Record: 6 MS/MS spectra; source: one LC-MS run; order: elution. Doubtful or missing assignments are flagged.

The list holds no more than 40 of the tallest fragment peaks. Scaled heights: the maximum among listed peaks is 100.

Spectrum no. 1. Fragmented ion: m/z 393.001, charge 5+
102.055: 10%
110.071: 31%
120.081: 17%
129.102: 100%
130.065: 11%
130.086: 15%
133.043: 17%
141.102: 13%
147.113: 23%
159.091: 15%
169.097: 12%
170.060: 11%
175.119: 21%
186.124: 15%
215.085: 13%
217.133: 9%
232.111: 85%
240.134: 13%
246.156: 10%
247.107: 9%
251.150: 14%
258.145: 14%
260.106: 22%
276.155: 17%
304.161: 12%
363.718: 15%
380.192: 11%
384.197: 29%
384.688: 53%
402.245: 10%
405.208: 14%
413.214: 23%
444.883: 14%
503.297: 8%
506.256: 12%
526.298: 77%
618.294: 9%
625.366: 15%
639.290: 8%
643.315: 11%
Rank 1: GKWEKPFEMK(cam)HTTER, 0.45 / GKWEKPFEM(cam)KHTTER, 0.10 / GKWEKPFE(cam)MKHTTER, 0.10
Positional isomers that this scan does not fully resolve.
Measured neutral mass: 1959.969 Da
Assignments for the first candidate:
E immonium 102.06
H immonium 110.07
F immonium 120.08
W immonium 159.09
b2-NH3 169.10
y1 175.12
b2 186.12
y2 304.16
y3 405.21
y10 3+ 444.88
y4 506.26
y9 2+ 618.29
y5 643.32

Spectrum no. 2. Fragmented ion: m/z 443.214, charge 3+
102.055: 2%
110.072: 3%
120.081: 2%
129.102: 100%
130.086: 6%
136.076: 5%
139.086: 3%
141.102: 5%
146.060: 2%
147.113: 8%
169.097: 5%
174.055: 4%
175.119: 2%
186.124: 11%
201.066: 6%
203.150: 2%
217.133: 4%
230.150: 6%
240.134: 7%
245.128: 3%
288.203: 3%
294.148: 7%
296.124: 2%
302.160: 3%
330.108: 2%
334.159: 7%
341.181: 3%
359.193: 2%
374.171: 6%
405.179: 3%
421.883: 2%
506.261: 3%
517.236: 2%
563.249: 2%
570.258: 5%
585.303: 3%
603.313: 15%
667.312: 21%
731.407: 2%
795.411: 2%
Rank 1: GKW(diox)EKPFEM(ox)K, 0.85
Molecular formula: C60H90N14O18S | Species: Bos taurus | Measured neutral mass: 1326.620 Da
Assignments:
E immonium 102.06
F immonium 120.08
y1-H2O 129.10
y1-NH3 130.09
y1 147.11
b2-NH3 169.10
b2 186.12
y2-CH4SO 230.15
y2 294.15
y5-CH4SO 2+ 302.16
y5 2+ 334.16
y3-CH4SO 359.19
internal-PFE 374.17
y3-H2O 405.18
parent-CH4SO 3+ 421.88
y4-CH4SO 506.26
y8-NH3 2+ 563.25
y4 570.26
y5-CH4SO 603.31
y5 667.31
y6-CH4SO 731.41
y6 795.41

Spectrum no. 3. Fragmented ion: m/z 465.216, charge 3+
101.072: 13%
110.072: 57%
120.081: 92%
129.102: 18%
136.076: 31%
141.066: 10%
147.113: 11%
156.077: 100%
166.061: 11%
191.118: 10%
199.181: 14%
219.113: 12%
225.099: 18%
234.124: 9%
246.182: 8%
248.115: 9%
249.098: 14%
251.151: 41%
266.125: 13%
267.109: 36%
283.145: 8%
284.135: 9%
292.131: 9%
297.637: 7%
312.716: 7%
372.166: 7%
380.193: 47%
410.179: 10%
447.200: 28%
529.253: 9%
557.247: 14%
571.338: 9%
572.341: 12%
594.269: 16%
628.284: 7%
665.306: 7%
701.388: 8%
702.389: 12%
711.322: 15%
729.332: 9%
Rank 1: ANSHFATAFYQH, 0.99
Molecular formula: C64H84N18O18 | Species: Bos taurus | Measured neutral mass: 1392.626 Da
Assignments:
Q immonium 101.07
H immonium 110.07
F immonium 120.08
Y immonium 136.08
y1 156.08
internal-FA-CO 191.12
internal-FA 219.11
internal-SH 225.10
y2-H2O 266.13
y2-NH3 267.11
y2 284.14
internal-YQ 292.13
y4 2+ 297.64
internal-SHF 372.17
b4 410.18
y3 447.20
a5 529.25
b5 557.25
y4 594.27
b6 628.28
y5 665.31
b7-H2O 711.32
b7 729.33

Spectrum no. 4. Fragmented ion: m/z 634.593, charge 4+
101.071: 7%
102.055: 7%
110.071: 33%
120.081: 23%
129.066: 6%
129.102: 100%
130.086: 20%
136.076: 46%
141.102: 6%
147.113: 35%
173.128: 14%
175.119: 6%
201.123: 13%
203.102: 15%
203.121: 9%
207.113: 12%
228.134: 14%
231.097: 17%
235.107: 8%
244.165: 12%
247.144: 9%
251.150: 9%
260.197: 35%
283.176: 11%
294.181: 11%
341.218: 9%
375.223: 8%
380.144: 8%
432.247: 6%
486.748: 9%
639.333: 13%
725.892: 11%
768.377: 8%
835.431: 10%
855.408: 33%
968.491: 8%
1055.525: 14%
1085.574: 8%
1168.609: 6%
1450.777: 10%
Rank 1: KYASSANLHLPK(cam)LSISETYDLK, 0.75
Measured neutral mass: 2534.343 Da
Assignments:
E immonium 102.06
H immonium 110.07
y1-H2O 129.10
y1-NH3 130.09
Y immonium 136.08
y1 147.11
internal-LS-CO 173.13
internal-LS 201.12
internal-ET-CO 203.10
internal-YA-CO 207.11
internal-NL 228.13
internal-ET 231.10
internal-YA 235.11
internal-LH 251.15
y2 260.20
internal-PK(cam) 283.18
y3 375.22
internal-TYD 380.14
b9 2+ 486.75
y5 639.33
y12 2+ 725.89
y6 768.38
b8 835.43
y7 855.41
y8 968.49
y9 1055.53
b10 1085.57
y10 1168.61
y12 1450.78

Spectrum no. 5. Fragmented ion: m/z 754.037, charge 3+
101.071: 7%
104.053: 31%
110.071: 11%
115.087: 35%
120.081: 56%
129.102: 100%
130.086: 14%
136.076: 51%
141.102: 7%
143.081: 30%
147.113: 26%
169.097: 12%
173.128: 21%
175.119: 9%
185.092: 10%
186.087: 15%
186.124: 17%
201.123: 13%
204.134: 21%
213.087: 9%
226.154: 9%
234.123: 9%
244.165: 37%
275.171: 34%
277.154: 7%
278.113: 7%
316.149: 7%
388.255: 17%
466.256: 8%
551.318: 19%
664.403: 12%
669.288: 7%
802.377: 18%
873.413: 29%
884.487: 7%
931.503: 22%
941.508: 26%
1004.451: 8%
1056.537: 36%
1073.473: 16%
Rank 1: IMK(cam)GEADAMSLDGGYLYIAGK, 0.50 / IMKGE(cam)ADAMSLDGGYLYIAGK, 0.10
Positional isomers that this scan does not fully resolve.
Measured neutral mass: 2259.089 Da
Assignments for the first candidate:
M immonium 104.05
y1-H2O 129.10
y1-NH3 130.09
Y immonium 136.08
y1 147.11
internal-SL-CO 173.13
y2-H2O 186.12
internal-SL 201.12
y2 204.13
y3 275.17
internal-YL 277.15
internal-GGY 278.11
internal-SLD 316.15
y4 388.26
y5 551.32
y6 664.40
b7 802.38
b8 873.41
y8 884.49
y9 941.51
b9 1004.45
y10 1056.54
b10-H2O 1073.47

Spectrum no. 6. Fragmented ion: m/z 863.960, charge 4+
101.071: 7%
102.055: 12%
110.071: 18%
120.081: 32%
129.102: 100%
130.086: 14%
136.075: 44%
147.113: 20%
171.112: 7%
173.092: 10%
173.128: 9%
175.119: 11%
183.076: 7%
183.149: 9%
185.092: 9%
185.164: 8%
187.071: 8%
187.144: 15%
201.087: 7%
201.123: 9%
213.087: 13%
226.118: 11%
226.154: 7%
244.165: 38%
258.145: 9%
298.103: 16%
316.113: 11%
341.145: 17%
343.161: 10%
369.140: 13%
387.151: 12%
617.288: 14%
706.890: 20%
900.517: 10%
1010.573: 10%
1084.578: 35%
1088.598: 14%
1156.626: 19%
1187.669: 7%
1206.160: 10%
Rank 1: EADAVTLDGGLVYEAGLKPNNLKPVVAEFHGTK, 0.90
Molecular formula: C155H246N40O49 | Species: Bos taurus | Measured neutral mass: 3451.811 Da
Assignments:
a1 102.06
H immonium 110.07
F immonium 120.08
y1-H2O 129.10
y1-NH3 130.09
Y immonium 136.08
y1 147.11
internal-AV 171.11
a2 173.09
internal-VT-CO 173.13
b2-H2O 183.08
internal-AD 187.07
b2 201.09
internal-VT 201.12
internal-KP 226.15
b3-H2O 298.10
b3 316.11
internal-LDGG 343.16
b4-H2O 369.14
b4 387.15
y19 2+ 1010.57
y10 1084.58
y21 2+ 1156.63
y22 2+ 1206.16

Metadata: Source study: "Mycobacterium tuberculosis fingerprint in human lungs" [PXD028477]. Species in the dataset: Homo sapiens and Mycobacterium tuberculosis H37Rv. Experimental condition: material: exhaled breath condensate; extract: total protein, trypsin digest. Protein digestion was performed with trypsin. The instrument was Q Exactive HF-X.